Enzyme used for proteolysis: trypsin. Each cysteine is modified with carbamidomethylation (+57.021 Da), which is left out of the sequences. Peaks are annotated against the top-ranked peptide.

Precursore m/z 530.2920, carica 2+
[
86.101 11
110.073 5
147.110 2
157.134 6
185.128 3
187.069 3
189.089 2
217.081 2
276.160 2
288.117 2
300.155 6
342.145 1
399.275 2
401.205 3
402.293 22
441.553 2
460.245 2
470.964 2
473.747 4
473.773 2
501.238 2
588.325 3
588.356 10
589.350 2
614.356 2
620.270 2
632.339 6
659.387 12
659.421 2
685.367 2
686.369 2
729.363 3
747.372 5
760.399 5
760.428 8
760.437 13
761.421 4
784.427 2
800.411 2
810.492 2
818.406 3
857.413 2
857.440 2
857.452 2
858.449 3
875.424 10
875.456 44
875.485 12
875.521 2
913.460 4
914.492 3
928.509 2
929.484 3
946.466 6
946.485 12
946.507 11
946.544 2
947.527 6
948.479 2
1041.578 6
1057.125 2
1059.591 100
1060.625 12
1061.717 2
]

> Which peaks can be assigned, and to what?
y2 +EK 276.160
y5 +GRV 588.356
y6 +A 659.387
y7 +T 760.428
y8 +D 875.456
y9 +A 946.485
y9++ 473.747
b2 +IA 185.128
b3 +D 300.155
b4 +T 401.205
b7 +AGR 685.367
b8 +V 784.427
b9 +E 913.460
y8-H2O 857.452
y9-NH3 929.484
a2 157.134
int ADT 288.117

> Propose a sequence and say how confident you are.
1. IADTAGRVEK	0.99